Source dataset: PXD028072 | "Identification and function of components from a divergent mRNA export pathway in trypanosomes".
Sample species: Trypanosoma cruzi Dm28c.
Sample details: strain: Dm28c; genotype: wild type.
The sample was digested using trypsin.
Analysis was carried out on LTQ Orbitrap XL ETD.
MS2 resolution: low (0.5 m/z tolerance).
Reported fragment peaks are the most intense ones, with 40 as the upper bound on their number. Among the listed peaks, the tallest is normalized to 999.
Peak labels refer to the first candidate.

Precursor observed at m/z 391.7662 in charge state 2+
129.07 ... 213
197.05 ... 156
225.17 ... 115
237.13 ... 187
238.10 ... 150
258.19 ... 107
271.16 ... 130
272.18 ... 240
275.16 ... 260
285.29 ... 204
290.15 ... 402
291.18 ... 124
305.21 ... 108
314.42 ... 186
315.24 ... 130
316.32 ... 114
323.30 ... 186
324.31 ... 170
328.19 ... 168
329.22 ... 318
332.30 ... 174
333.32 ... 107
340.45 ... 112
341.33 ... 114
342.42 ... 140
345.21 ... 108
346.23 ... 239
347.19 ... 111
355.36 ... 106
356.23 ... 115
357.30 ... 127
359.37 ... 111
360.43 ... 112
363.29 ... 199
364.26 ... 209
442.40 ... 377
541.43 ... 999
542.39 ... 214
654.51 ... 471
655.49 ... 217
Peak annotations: {"272.18": "y2", "329.22": "y3", "442.40": "y4", "541.43": "y5", "654.51": "y6", "341.33": "b3", "225.17": "b2-NH3", "323.30": "b3-H2O", "542.39": "y5 M+1", "655.49": "y6 M+1"}
Assignment: KIVLGPR
How sure: 99%
Modified residues: none
Theoretical neutral mass: 781.5174 Da
Mass error: +0.6 ppm
Share of listed intensity explained: 40%
Source protein: Flagellum targeting protein kharon1 (TCDM_03483, V5B3K7)
Position in protein: 250-256
Species: Trypanosoma cruzi
Order not shown by the fragments: P6-R7